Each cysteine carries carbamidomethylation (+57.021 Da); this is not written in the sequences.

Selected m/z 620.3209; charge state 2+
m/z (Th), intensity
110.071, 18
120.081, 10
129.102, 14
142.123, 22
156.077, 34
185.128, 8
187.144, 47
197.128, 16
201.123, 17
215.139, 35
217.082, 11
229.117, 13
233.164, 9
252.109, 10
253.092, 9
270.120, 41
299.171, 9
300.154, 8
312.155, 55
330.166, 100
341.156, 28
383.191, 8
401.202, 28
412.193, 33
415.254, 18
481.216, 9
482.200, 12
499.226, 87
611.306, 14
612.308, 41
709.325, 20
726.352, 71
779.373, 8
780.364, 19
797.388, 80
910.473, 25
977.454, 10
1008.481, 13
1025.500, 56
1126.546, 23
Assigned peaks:
| m/z | ion |
|---|---|
| 156.077 | y1 |
| 270.120 | y2 |
| 341.156 | y3 |
| 412.193 | y4 |
| 499.226 | y5 |
| 612.308 | y6 |
| 726.352 | y7 |
| 797.388 | y8 |
| 910.473 | y9 |
| 1025.500 | y10 |
| 1126.546 | y11 |
| 215.139 | b2 |
| 330.166 | b3 |
| 252.109 | y2-H2O |
| 253.092 | y2-NH3 |
| 481.216 | y5-H2O |
| 482.200 | y5-NH3 |
| 709.325 | y7-NH3 |
| 779.373 | y8-H2O |
| 780.364 | y8-NH3 |
| 1008.481 | y10-NH3 |
| 197.128 | b2-H2O |
| 312.155 | b3-H2O |
| 187.144 | a2 |
| 185.128 | int LA |
| 201.123 | int LS |
| 217.082 | int TD |
| 229.117 | int DL |
| 299.171 | int LAN |
| 300.154 | int DLA |
| 401.202 | int TDLA |
| 110.071 | imm(H) |
Putative peptide: ITDLANLSAANH, confident, 99%
Calculated monoisotopic mass: 1238.6255 Da | Mass error: +1.4 ppm | Intensity explained: 90% | Backbone bonds with an ion: 11 of 11 | From protein: Glutamine amidotransferase-like class 1 domain-containing protein 3, mitochondrial (GATD3, P0DPI2) | Position in protein: 117-128 | Neutral mass: 1238.627 Da

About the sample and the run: The sample under study is from Homo sapiens. Spectra were acquired by HCD fragmentation.